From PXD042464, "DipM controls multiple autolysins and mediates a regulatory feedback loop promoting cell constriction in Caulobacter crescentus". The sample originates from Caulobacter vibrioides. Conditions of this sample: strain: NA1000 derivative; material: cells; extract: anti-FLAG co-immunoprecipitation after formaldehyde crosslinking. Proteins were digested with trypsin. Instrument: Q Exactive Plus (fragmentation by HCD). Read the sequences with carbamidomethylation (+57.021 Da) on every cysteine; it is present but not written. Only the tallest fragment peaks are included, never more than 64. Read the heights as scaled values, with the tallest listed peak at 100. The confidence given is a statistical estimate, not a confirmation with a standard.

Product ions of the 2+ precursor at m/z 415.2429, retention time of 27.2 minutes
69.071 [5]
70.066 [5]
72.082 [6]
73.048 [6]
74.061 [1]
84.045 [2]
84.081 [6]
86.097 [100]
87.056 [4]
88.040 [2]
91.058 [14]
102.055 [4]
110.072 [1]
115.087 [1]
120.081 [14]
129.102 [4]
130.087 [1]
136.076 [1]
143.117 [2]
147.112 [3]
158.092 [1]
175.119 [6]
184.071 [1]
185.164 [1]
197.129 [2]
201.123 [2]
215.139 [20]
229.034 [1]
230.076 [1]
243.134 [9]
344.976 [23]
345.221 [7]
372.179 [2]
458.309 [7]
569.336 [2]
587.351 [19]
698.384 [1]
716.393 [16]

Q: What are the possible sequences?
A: IEELGLR (prob. 0.99)

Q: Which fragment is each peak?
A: y1 175.119, y3 345.221, y4 458.309, y5 587.351, y6 716.393, b2 243.134, b3 372.179, y1-NH3 158.092, y5-H2O 569.336, y6-H2O 698.384, a2 215.139, imm. E-H2O 84.045, imm. L/I 86.097, imm. E 102.055

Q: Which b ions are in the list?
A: b2 and b3.